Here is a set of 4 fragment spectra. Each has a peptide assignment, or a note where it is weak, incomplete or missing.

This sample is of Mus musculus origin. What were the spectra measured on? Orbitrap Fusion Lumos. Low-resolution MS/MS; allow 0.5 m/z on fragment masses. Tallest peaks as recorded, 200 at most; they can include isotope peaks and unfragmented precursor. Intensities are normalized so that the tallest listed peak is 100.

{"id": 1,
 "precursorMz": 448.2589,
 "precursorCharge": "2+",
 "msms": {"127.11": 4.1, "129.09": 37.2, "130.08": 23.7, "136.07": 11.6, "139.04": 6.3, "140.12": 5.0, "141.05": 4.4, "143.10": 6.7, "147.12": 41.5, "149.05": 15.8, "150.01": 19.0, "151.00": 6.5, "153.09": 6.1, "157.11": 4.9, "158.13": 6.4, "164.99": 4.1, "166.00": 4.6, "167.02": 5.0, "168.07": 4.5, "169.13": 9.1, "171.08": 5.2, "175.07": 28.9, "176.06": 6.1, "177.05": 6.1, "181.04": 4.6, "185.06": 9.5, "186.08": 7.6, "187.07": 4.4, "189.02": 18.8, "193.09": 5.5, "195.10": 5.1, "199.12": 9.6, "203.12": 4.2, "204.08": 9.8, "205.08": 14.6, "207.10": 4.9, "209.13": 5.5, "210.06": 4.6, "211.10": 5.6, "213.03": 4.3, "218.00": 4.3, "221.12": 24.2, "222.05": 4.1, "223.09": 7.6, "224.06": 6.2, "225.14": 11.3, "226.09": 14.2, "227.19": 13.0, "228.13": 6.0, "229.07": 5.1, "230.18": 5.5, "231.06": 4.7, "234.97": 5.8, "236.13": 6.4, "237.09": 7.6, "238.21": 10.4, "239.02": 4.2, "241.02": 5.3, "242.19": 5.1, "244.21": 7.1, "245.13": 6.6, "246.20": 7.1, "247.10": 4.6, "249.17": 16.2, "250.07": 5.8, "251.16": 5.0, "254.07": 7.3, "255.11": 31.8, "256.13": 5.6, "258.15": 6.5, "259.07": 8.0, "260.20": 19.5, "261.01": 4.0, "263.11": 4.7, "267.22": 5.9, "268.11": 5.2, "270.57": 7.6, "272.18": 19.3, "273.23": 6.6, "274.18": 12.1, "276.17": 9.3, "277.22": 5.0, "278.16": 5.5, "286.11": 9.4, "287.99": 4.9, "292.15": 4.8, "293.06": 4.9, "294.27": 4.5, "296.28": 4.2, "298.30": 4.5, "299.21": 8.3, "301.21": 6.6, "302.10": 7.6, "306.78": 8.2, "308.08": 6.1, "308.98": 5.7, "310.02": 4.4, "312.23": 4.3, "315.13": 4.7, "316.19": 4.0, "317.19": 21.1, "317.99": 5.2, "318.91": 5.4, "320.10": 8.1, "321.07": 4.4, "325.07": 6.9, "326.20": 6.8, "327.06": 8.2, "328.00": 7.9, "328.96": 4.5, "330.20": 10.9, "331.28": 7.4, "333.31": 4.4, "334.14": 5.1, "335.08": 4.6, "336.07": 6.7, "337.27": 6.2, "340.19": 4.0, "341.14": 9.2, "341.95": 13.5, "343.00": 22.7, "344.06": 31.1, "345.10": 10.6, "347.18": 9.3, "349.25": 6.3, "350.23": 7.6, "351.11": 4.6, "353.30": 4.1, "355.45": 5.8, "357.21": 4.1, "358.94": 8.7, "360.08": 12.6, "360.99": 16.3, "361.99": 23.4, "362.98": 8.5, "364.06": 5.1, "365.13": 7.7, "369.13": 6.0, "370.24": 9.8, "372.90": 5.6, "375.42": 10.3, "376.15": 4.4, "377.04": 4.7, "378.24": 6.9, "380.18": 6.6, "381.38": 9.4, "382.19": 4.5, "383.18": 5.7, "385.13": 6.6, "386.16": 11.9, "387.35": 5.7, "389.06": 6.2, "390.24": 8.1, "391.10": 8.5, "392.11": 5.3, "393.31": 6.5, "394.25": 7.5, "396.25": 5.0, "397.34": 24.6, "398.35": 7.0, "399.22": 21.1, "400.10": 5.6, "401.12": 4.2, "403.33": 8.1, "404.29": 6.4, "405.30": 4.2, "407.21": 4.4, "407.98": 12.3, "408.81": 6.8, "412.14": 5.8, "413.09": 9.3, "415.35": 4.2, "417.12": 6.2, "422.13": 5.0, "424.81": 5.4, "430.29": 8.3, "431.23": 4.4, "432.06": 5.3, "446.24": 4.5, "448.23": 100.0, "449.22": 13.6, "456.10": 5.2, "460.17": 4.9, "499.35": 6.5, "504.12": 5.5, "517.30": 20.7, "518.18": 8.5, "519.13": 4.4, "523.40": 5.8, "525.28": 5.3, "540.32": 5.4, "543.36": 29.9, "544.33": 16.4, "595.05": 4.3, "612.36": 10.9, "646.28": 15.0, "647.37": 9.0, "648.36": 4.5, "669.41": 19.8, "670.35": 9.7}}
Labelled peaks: y1 (147.12), y1-18 (129.09), y5 (543.36), y3 (317.19), p-98^2 (399.22), y2 (260.20), y5^2 (272.18), b2 (185.06), y4 (430.29), a2 (157.11)
What it could be:
- LAS[Phospho]LLGIK with an M+1 precursor 99%
Elemental formula: C38H72N9O13P | Monoisotopic mass: 893.4987 Da | Intensity explained: 12% | Neutral mass: 894.503 Da (M+1 peak)

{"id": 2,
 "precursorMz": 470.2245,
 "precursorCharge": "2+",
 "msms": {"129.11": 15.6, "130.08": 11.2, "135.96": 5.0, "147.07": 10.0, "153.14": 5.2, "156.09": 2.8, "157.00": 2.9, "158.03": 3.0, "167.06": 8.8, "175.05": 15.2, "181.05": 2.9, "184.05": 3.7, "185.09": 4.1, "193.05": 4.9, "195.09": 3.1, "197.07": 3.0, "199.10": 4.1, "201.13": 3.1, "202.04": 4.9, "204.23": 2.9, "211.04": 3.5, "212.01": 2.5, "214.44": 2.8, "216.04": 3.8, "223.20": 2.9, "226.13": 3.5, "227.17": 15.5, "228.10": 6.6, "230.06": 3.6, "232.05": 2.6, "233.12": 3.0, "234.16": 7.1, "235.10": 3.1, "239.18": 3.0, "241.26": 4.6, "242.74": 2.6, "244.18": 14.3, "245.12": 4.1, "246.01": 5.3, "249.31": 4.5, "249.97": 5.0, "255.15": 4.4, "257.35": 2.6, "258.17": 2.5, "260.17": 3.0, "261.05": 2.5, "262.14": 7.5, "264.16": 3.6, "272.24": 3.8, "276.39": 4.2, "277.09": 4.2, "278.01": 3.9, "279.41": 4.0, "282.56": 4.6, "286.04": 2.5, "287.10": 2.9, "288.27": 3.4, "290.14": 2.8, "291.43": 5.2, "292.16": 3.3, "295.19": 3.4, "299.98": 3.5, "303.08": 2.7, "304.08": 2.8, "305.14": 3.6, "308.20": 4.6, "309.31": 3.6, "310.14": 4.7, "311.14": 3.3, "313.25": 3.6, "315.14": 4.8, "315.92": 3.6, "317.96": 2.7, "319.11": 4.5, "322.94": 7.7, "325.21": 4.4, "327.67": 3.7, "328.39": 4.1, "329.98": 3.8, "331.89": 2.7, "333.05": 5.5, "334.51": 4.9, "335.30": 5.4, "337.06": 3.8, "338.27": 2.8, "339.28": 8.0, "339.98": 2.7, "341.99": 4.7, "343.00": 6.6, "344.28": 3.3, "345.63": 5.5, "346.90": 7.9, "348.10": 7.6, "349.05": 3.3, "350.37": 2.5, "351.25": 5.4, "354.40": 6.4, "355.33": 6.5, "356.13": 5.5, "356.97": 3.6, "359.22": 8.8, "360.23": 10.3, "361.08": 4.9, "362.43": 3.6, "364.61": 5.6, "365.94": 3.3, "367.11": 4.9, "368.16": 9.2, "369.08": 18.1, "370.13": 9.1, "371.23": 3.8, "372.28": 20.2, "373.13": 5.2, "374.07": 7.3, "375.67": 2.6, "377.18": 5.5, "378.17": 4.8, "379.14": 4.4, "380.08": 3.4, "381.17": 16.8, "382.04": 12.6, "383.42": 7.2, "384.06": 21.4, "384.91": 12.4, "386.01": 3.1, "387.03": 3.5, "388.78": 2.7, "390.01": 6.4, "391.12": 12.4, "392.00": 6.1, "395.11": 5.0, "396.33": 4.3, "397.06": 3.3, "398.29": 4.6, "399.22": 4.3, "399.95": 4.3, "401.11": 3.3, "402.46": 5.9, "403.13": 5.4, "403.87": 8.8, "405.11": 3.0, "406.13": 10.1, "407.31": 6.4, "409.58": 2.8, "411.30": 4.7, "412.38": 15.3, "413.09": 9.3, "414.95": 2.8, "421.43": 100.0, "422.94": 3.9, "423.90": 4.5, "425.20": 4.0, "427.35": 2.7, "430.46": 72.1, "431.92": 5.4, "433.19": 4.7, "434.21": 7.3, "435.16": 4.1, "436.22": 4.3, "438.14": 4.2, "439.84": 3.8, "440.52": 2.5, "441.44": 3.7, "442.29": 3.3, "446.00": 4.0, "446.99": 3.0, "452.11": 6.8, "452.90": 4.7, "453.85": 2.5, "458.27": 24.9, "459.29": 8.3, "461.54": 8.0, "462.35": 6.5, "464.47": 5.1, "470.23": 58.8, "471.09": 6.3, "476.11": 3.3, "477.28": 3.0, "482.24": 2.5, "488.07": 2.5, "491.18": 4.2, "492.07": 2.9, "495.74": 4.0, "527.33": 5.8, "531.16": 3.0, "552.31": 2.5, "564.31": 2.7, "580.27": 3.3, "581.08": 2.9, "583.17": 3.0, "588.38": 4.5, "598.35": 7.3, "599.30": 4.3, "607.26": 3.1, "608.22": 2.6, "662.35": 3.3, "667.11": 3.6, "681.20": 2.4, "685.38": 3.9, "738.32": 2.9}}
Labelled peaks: none made
What it could be: no reliable match
Neutral mass: 938.434 Da

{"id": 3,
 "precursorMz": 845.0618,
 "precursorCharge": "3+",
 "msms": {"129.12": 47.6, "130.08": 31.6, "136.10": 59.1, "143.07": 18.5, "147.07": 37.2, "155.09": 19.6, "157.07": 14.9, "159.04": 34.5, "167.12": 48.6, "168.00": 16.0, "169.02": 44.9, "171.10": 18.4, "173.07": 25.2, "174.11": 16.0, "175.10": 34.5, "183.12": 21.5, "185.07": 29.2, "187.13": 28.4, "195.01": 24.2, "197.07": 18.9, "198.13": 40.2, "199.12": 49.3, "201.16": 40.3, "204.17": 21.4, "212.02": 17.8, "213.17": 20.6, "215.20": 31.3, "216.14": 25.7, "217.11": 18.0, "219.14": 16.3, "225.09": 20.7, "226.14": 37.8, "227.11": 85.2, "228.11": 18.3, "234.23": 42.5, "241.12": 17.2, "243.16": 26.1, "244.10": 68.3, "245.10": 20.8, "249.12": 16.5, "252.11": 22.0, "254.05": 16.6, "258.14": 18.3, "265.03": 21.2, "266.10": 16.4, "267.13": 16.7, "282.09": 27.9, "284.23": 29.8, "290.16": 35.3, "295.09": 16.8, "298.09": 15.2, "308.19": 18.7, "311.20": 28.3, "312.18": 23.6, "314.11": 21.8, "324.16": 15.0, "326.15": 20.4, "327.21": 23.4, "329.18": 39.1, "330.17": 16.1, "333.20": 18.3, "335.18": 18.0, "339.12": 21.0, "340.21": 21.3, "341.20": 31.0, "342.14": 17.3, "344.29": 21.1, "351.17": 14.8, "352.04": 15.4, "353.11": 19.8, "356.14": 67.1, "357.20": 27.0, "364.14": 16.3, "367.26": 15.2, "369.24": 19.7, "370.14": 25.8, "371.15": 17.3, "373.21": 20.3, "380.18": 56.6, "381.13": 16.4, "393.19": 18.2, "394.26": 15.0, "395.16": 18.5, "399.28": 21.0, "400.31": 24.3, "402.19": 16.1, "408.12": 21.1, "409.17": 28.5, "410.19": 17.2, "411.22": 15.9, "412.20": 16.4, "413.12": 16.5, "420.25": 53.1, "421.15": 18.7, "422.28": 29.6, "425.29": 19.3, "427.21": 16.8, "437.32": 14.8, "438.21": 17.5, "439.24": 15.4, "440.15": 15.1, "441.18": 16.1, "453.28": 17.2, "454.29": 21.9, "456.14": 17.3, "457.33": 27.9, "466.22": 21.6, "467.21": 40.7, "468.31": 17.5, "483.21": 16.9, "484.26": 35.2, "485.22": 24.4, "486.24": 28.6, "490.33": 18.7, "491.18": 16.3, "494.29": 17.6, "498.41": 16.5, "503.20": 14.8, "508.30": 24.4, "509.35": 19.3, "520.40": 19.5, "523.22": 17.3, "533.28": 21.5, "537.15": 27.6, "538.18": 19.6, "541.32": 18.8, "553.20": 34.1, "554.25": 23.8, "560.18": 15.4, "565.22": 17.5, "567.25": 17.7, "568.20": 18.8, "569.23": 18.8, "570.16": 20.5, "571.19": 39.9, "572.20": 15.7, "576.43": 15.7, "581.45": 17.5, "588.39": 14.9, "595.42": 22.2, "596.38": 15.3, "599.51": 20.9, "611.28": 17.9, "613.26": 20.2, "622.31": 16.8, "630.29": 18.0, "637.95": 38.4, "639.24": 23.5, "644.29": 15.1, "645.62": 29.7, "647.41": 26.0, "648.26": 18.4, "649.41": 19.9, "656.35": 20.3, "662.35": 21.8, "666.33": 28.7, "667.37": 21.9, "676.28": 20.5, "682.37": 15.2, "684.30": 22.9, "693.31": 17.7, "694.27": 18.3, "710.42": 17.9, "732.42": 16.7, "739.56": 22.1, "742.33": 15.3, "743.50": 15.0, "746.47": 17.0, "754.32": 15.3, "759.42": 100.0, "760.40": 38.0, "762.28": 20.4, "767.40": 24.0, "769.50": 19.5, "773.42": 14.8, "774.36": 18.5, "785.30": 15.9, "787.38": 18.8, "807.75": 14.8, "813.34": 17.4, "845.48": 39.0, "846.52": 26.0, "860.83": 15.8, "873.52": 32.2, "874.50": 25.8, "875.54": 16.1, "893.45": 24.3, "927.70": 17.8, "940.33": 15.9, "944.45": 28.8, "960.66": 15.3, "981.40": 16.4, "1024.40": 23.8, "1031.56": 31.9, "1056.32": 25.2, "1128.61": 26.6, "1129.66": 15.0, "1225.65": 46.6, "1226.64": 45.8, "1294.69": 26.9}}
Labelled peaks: y7 (759.42), b3 (244.10), y7^2 (380.18), y4 (420.25), y3^2 (167.12), y1-18 (129.12), b2-18 (169.02), y2 (234.23), y7 13C (760.40), y1 (147.07), a2 (159.04), y8 (873.52), y10 (1031.56), y9 (944.45), b2 (187.13), y11 (1128.61), b5 (454.29), y6 (662.35), y5 (533.28), b4-18 (339.12), y4 13C (421.15), b7-18 or b13-18^2 (694.27), y3 (333.20), b15-98^2 (746.47), y11 13C (1129.66)
What it could be:
- EGGLPEEQSLTPS[Phospho]PSANPEISVSK 75%
- EGGLPEEQSLT[Phospho]PSPSANPEISVSK 15%
- EGGLPEEQS[Phospho]LTPSPSANPEISVSK 5%
Localization is not certain.
Neutral mass: 2532.164 Da

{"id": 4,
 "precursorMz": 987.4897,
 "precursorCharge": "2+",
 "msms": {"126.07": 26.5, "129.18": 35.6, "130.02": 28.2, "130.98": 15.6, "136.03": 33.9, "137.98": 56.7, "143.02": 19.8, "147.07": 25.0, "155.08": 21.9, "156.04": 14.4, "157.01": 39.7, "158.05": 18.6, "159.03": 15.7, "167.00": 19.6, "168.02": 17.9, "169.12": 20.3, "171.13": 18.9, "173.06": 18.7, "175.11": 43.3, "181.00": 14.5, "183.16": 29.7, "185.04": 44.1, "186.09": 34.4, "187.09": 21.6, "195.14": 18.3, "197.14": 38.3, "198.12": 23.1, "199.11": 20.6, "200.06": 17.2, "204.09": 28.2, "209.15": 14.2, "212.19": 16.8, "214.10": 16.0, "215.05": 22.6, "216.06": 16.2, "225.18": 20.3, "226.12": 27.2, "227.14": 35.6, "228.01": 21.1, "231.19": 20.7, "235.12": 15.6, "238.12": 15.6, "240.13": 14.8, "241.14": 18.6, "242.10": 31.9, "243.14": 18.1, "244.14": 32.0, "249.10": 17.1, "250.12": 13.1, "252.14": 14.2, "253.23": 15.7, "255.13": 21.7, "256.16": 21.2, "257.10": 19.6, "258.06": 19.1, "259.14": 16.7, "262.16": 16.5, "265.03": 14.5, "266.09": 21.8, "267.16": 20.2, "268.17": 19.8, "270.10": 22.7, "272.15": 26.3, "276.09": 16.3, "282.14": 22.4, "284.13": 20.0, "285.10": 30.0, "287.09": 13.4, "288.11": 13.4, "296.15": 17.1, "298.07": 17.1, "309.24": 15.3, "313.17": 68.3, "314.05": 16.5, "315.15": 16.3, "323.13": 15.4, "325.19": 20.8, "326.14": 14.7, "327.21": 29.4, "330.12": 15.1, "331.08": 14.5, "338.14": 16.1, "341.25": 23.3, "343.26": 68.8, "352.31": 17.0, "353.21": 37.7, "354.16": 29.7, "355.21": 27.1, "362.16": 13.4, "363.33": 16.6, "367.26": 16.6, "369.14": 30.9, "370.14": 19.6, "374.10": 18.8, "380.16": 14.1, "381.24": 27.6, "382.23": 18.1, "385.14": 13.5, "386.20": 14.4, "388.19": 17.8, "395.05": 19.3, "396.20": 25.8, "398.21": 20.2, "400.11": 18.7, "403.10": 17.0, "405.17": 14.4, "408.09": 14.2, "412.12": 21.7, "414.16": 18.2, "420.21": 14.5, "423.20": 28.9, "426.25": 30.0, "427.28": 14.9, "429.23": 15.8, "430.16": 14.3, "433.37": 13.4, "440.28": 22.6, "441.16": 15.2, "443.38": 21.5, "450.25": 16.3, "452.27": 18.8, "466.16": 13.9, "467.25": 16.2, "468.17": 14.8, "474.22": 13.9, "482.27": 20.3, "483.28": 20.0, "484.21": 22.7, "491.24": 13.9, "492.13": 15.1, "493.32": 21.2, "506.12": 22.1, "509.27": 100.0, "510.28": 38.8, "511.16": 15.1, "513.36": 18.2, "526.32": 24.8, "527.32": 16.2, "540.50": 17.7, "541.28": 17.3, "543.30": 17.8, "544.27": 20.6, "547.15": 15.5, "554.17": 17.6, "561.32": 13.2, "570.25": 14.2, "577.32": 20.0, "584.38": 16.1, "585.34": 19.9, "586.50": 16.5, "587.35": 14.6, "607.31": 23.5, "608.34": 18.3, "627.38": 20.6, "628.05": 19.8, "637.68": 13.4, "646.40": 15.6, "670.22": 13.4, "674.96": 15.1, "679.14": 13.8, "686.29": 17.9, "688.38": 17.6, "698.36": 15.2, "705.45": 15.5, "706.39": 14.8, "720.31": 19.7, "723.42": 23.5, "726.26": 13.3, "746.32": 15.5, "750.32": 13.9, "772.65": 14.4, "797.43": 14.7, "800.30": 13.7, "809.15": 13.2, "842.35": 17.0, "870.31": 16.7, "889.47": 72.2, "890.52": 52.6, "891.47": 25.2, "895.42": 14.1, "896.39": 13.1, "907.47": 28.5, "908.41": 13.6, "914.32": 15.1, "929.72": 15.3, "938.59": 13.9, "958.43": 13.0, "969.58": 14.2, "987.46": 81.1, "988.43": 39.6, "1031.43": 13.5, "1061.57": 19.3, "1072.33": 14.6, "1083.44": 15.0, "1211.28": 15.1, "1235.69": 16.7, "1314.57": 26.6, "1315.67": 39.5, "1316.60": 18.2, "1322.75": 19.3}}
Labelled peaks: y5-98 (509.27), y9-98 (889.47), y3 (343.26), b4 (313.17), y9-98 13C (890.52), b2 (185.04), y1 (175.11), a2 or y1-18 (157.01), b5 (426.25), a6 (526.32), y5 (607.31), b3 (256.16), y3-18 (325.19), y11-98 (1061.57), b3-18 (238.12), b9-18 (797.43)
What it could be:
- ALAGLQSSSATPSPVPS[Phospho]PAR 75%
- ALAGLQSSSAT[Phospho]PSPVPSPAR 10%
- ALAGLQSSSATPS[Phospho]PVPSPAR 5%
Localization is not certain.
Neutral mass: 1972.965 Da